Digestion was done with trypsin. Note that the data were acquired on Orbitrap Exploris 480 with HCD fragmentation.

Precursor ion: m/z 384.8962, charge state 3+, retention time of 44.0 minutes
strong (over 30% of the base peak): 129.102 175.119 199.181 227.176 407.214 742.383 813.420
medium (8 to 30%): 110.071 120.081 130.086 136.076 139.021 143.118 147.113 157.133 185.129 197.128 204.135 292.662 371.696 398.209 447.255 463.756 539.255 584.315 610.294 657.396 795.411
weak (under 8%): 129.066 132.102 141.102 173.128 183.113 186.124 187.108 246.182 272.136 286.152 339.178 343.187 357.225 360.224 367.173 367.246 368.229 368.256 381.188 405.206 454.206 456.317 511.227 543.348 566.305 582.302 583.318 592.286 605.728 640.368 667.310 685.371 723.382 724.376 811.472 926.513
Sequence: ILIAGTHSGVGK
Est. probability: 0.99
Other candidates: -
Modifications: none | Chemical formula: C51H89N15O15 | Calculated mass: 1151.6663 Da | Precursor mass error: +0.4 ppm | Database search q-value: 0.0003 | Neutral mass: 1151.667 Da | Order not fixed by the main ion series: G9-V10
Peak identities: y1 +K at 147.113, y2 +G at 204.135, y4 +GV at 360.224, y5 +S at 447.255, y6 +H at 584.315, y6^2+ at 292.662, y7^2+ +T at 343.187, y8 +G at 742.383, y8^2+ at 371.696, y9 +A at 813.420, y9^2+ at 407.214, y10 +I at 926.513, y10^2+ at 463.756, b2 +IL at 227.176, y1-18 at 129.102, y1-17 at 130.086, y2-18 at 186.124, y2-17 at 187.108, y6-18 at 566.305, y8-18 at 724.376, y9-18 at 795.411, y9-18^2+ at 398.209, a2 at 199.181, internal-AG at 129.066, internal-IA-28 at 157.133, internal-IA at 185.129, internal-AGTH at 367.173, internal-HSGV at 381.188, imm(H) at 110.071